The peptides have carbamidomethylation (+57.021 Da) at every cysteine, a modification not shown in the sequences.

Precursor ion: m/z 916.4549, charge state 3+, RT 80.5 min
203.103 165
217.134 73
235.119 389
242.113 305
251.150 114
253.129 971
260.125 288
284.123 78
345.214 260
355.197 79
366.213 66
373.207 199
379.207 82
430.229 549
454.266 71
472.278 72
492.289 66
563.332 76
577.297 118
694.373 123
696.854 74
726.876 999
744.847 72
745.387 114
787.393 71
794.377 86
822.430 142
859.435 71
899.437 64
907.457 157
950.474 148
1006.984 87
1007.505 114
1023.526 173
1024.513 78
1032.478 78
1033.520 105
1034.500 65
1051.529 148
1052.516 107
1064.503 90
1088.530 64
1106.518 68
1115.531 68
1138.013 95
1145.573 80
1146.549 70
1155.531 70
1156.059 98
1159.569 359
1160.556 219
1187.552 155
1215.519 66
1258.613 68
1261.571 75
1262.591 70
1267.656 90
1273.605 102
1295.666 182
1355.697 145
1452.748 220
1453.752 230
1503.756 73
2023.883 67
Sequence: unidentified
Precursor neutral mass: 2746.343 Da

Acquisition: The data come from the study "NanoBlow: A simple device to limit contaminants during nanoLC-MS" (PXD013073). This one is from Mus musculus. The study tests a simple gas-curtain device (NanoBlow) that keeps contaminant ions out of the mass spectrometer inlet during nanoLC-MS. A mouse brain tryptic digest was injected repeatedly at two peptide loads to follow contaminant build-up and peptide identifications over many injections. Protease used: trypsin. Spectra from Q Exactive, fragmentation method HCD.